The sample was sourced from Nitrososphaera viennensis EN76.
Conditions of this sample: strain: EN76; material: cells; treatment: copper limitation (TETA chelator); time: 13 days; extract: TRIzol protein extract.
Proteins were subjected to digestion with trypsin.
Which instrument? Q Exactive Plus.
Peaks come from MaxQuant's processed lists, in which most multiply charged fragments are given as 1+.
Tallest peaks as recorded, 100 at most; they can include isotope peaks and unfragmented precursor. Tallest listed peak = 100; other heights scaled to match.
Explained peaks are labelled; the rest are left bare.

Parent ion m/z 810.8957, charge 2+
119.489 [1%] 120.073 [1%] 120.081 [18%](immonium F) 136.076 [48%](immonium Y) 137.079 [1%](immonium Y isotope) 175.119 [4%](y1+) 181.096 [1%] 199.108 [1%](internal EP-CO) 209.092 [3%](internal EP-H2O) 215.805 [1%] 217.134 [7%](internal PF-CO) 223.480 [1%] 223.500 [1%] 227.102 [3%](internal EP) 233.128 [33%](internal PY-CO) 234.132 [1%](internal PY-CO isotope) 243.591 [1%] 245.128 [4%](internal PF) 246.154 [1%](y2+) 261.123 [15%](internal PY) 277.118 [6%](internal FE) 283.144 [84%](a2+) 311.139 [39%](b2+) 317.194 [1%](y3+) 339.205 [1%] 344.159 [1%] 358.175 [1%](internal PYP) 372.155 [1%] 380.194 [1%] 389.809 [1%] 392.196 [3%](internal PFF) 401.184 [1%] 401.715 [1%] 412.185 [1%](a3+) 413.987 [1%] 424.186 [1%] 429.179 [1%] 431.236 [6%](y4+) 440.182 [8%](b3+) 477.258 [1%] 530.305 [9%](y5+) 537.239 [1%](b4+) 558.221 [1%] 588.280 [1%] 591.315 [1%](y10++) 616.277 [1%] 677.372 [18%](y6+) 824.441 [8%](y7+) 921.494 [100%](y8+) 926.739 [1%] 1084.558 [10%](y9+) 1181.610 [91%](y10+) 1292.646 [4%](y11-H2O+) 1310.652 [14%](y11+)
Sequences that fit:
1. YFEPYPFFVNAAR, 0.99
PTMs: none | Molecular formula: C81H105N17O19 | Bond coverage: 11 of 12 | Protein match: Glutamate-1-semialdehyde 2,1-aminomutase (hemL1, A0A060HG29) | Residues: 40-52 | Taxon: Nitrososphaera viennensis